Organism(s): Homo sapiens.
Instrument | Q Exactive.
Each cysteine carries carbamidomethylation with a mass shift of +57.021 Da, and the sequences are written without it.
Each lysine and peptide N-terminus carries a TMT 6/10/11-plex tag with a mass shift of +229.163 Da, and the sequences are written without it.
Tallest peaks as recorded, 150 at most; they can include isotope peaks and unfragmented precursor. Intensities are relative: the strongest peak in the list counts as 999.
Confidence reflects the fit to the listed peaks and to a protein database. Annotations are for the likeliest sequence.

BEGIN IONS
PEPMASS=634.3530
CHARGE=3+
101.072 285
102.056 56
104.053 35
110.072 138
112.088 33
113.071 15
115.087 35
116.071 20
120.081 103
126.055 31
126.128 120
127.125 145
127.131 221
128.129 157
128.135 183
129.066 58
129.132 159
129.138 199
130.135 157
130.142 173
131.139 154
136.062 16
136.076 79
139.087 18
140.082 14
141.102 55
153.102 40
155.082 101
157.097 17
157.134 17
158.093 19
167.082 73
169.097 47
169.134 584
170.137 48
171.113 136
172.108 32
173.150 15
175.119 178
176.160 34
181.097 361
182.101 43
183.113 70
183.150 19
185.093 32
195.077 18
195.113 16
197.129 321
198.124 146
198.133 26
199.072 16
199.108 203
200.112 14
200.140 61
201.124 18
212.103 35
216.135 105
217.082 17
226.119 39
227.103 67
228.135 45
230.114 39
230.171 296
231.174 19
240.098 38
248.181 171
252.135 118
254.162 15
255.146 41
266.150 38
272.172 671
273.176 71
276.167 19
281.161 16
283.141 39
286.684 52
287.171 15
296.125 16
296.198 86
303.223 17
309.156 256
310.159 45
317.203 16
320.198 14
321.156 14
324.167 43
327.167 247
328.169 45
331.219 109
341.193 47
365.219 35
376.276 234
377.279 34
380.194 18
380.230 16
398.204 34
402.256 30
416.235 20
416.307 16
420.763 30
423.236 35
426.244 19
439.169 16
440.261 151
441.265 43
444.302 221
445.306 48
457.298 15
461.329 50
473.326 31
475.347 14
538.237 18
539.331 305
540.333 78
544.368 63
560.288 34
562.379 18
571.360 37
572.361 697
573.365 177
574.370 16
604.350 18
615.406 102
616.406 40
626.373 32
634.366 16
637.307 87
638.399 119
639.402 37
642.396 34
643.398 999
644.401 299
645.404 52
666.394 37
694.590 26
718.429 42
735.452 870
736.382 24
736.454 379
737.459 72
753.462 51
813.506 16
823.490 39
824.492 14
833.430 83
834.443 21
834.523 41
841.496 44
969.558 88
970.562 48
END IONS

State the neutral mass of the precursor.
It is 1900.037 Da, since (m/z − 1.00728) × 3 gives that value.

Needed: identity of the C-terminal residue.
The residue is arginine (R).

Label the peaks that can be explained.
b(4) 643.398, y(7)-H3PO4 735.452, b(3) 572.361, y(2) 272.172, internal VP-CO 169.134, y(7)-H3PO4 iso1 736.454, internal PT-H2O 181.097, internal VP 197.129, y(5)-H3PO4 539.331, b(4) iso1 644.401, intact tag 230.171, immonium Q 101.072, internal PTQ-H2O 309.156, internal PTQ 327.167, reporter ion 127.131, b(2) 444.302, internal PT 199.108, reporter ion 129.138, reporter ion 128.135, y(1) 175.119, b(3) iso1 573.365, reporter ion 130.142, reporter ion 129.132, reporter ion 128.129, reporter ion 130.135, reporter ion 131.139, y(4)-H3PO4 440.261, reporter ion 127.125, internal PT-CO 171.113, reporter ion 126.128, y(6)-H3PO4 638.399, b(1) 331.219, a(4) 615.406, b(7) 969.558, y(5) 637.307, internal VPV 296.198, y(7) 833.430, y(5)-H3PO4 iso1 540.333, y(7)-H3PO4 iso2 737.459, y(2) iso1 273.176, a(3) 544.368, internal QV-CO 200.140, internal AP-CO 141.102, b(4) iso2 645.404, b(2) iso1 445.306, b(7) iso1 970.562, internal VP-CO iso1 170.137, y(3)-H3PO4 341.193, internal AP 169.097, internal QV 228.135, internal PTQ-H2O iso1 310.159, internal PTQ iso1 328.169, b(6) 841.496, y(4)-H3PO4 iso1 441.265, internal PT-H2O iso1 182.101, y(2)-NH3 255.146, y(8)-H3PO4 834.523, a(4) iso1 616.406, internal TQ 230.114, b(6)-H2O 823.490, y(6)-H3PO4 iso1 639.402, internal TQ-H2O 212.103, internal QAPT 398.204, immonium R-NH3 112.088, b(4)-NH3 626.373, internal VP iso1 198.133, y(6) 736.382, y(7) iso1 834.443, intact tag iso1 231.174, y(1)-NH3 158.093, y(4) 538.237, a(1) 303.223, y(3) 439.169, a(6) 813.506, a(2) 416.307, b(3) iso2 574.370, y(2)-H2O 254.162, b(6)-H2O iso1 824.492, internal PT iso1 200.112

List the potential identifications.
TIQAPTQVPVVVS(ph)PR
Confidence in the match: 0.99

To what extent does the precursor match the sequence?
m/z (calc) = 634.3535; error = -0.8 ppm.

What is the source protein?
ETS-related transcription factor Elf-1 (ELF1, P32519), residues 420 to 434.